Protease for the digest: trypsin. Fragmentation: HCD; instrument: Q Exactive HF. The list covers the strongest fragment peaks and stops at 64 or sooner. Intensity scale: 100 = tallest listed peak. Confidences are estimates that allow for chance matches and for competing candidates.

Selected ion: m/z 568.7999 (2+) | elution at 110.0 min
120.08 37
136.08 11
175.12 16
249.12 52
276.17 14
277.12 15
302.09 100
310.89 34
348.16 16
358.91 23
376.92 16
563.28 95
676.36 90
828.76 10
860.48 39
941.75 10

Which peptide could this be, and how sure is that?
EFALIAMWR, probability 99%

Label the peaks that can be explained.
175.12 y(1) | 563.28 y(4) | 676.36 y(5) | 860.48 y(7) | 277.12 b(2) | 348.16 b(3) | 249.12 a(2) | 120.08 immonium F

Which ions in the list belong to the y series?
y1, y4, y5 and y7.

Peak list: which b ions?
b2 and b3.

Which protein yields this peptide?
Nuclear pore complex protein NUP107 (NUP107, Q8L748), residues 745 to 753; the same sequence is also encoded elsewhere (other genes: 2).